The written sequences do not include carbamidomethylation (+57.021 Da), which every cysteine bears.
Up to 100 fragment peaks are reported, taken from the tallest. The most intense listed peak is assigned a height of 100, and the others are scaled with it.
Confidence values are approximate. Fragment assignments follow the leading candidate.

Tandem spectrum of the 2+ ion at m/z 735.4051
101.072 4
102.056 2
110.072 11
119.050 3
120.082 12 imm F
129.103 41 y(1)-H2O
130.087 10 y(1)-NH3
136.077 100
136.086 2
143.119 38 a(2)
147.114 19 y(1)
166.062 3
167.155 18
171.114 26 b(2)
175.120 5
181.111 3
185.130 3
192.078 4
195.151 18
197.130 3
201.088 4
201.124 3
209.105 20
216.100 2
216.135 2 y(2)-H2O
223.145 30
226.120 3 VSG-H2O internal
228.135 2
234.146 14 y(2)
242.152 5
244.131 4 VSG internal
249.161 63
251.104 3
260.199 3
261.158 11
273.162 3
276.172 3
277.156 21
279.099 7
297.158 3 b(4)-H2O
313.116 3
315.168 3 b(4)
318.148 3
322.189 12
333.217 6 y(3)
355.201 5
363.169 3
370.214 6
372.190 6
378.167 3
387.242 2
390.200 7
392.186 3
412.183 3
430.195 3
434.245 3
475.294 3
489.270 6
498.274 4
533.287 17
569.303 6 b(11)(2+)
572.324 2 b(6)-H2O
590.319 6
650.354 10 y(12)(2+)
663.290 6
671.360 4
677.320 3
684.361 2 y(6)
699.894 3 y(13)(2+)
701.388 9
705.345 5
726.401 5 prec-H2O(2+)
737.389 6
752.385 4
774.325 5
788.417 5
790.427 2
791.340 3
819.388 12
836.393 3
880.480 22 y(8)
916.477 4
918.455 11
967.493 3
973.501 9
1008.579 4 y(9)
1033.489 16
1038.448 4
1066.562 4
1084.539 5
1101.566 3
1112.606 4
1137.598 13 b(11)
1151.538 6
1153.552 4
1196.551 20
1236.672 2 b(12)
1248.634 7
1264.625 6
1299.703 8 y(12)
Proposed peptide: AVSGFKPVTIDVSK with a sodium ion in place of a proton (+21.982 Da); the site is not settled
Confidence: probable, 90%
Other possibilities: none found
Protein: ATP synthase subunit d, mitochondrial (ATP7, Q59PV8)
Location: 76-89
Species: Candida albicans
Precursor neutral mass: 1468.796 Da

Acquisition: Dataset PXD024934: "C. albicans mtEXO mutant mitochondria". Organism(s): Candida albicans. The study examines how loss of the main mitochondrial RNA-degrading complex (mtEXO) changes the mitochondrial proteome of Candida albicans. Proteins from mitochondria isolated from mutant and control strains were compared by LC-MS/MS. Sample details: material: isolated mitochondria; extract: FASP trypsin digest. Proteins were cut into peptides with trypsin. Instrument used: LTQ Orbitrap Elite. Fragmentation used: HCD.